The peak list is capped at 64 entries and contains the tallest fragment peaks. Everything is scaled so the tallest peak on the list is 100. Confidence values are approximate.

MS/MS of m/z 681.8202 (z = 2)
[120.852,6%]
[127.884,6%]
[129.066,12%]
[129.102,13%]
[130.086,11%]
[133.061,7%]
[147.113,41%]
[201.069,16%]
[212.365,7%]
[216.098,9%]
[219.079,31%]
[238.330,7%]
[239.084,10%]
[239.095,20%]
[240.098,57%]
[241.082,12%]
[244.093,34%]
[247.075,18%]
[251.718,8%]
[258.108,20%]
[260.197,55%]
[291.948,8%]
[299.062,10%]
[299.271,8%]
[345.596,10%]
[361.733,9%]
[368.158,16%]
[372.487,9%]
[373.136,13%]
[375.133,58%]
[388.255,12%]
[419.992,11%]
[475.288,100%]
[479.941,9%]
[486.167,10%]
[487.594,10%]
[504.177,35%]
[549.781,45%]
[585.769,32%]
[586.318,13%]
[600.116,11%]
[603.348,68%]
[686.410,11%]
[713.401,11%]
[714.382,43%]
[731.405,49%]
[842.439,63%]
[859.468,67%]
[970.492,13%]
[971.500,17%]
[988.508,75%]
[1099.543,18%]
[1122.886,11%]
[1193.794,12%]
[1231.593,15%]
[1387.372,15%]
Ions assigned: 147.113 is y1 +K, 260.197 is y2 +L, 388.255 is y3 +Q, 475.288 is y4 +S, 603.348 is y5 +Q, 731.405 is y6 +Q, 859.468 is y7 +Q, 988.508 is y8 +E, 1231.593 is y10 +DQ, 247.075 is b2 +MD, 375.133 is b3 +Q, 504.177 is b4 +E, 129.102 is y1-H2O, 130.086 is y1-NH3, 586.318 is y5-NH3, 713.401 is y6-H2O, 714.382 is y6-NH3, 842.439 is y7-NH3, 970.492 is y8-H2O, 1099.543 is y9-NH3, 549.781 is y9-H2O^2, 486.167 is b4-H2O, 219.079 is a2, 216.098 is internal QS, 240.098 is internal QE-H2O, 244.093 is internal DQ, 258.108 is internal QE, 373.136 is internal DQE
Sequences that fit:
1) MDQEQQQSQLK (very high, 99%)
Modifications: none
Precursor error: +1.0 ppm
Backbone bonds with an ion: 10 of 10
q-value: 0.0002
Stretches of unproven order: none

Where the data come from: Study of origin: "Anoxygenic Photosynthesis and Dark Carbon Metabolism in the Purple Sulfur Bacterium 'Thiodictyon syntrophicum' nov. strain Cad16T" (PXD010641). The sample material stems from Candidatus Thiodictyon syntrophicum str. Cad16. The sample: strain: Cad16T; genome: GCA_002813775.1; material: cells from in situ dialysis bag culture; medium: autotrophic Pfennig's medium II; setting: Lake Cadagno chemocline, in situ. Proteins were cut into peptides with trypsin. Spectra from Q Exactive, fragmentation method HCD.